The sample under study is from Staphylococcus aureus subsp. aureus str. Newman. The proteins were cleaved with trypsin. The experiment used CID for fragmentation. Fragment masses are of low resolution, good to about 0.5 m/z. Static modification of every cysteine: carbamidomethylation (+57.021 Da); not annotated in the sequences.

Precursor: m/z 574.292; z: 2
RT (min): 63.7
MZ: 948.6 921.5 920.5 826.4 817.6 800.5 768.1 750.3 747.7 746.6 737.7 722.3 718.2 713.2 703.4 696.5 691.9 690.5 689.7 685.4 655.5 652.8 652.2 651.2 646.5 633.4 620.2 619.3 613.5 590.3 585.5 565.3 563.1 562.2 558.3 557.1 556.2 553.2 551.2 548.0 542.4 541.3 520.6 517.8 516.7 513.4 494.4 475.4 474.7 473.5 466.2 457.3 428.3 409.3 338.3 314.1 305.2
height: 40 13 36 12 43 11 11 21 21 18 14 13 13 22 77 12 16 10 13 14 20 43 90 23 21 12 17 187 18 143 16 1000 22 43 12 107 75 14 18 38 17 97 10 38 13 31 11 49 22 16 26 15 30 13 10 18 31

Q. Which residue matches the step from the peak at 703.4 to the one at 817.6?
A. The gap comes to 114.2. The residue that fits is asparagine (N), residue mass 114.0.

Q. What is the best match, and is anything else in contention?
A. QAMNIDGLGTK [99%]

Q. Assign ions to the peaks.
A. 305.2 -> y3, 428.3 -> b4-NH3, 475.4 -> y5, 541.3 -> b5-NH3, 542.4 -> b5-NH3 13C, 565.3 -> p-H2O++, 590.3 -> y6, 655.5 -> b6-H2O, 703.4 -> y7, 817.6 -> y8, 948.6 -> y9